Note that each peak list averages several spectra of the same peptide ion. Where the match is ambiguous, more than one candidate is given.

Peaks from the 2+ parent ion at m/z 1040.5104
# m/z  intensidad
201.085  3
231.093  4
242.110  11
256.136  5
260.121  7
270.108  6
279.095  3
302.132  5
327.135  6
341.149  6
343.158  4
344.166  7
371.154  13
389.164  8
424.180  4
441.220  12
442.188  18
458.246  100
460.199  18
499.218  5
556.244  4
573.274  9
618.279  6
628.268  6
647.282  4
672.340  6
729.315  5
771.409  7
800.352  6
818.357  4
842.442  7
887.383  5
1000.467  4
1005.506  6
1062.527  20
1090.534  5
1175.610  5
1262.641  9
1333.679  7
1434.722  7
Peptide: TGTEAWTASLGYAVVDPWR
Estimated probability: 99%
PTMs: none; Calculated mass: 2079.0062 Da; Cleavages seen: 14 of 18; Order not fixed by the main ion series: T1-T3, P17-R19
Peaks accounted for:
201.09  internal EA
231.09  internal TE
242.11  b3-H2O
260.12  b3
302.13  internal TEA
344.17  y2-NH3
371.15  b4-H2O
389.16  b4
441.22  y3-NH3
442.19  b5-H2O
458.25  y3
460.20  b5
556.24  y4-NH3
573.27  y4
628.27  b6-H2O
672.34  y5
729.32  b7-H2O
771.41  y6
800.35  b8-H2O
818.36  b8
842.44  y7
887.38  b9-H2O
1000.47  b10-H2O
1005.51  y8
1062.53  y9
1175.61  y10
1262.64  y11
1333.68  y12
1434.72  y13

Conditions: Sample organism: Zea mays. Fragmentation mode: CID.